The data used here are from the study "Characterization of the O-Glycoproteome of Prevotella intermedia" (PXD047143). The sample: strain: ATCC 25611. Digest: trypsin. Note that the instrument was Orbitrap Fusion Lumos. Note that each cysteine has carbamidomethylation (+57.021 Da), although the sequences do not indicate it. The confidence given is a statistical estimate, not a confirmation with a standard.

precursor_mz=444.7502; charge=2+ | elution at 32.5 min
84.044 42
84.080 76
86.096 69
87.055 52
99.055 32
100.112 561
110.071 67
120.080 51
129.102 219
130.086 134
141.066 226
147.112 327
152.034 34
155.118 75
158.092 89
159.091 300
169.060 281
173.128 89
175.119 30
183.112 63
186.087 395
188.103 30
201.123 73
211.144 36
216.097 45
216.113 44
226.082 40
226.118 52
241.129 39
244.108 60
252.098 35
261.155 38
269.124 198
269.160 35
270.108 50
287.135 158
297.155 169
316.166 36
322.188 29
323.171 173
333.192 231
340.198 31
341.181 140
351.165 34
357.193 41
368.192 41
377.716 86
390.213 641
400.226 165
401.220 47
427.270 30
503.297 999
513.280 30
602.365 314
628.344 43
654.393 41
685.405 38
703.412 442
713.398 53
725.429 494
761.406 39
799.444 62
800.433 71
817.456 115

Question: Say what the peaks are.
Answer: 147.11 y1 +K, 333.19 y2 +W, 390.21 y3 +G, 503.30 y4 +L, 602.37 y5 +V, 703.41 y6 +T, 817.46 y7 +N, 186.09 b2 +AN, 287.14 b3 +T, 129.10 y1-H2O, 130.09 y1-NH3, 316.17 y2-NH3, 685.41 y6-H2O, 799.44 y7-H2O, 800.43 y7-NH3, 400.23 y7-H2O++, 169.06 b2-NH3, 269.12 b3-H2O, 270.11 b3-NH3, 368.19 b4-H2O, 158.09 a2, 173.13 int. TV-CO, 183.11 int. TV-H2O, 188.10 int. NT-CO, 201.12 int. TV, 216.10 int. NT, 216.11 int. GW-CO, 244.11 int. GW, 357.19 int. LGW, 84.08 Imm-K-NH3, 86.10 Imm-L/I, 87.06 Imm-N, 159.09 Imm-W

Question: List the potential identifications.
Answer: ANTVLGWK
Probability: 99%

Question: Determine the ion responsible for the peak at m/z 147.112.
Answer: The peak at m/z 147.112 is assigned to y1, which represents the last residue (K), charge 1+.

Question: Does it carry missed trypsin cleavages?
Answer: No.

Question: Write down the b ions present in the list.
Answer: b2 and b3.

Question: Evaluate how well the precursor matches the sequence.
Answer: The mass error is -0.7 ppm, as the calculated m/z is 444.7505.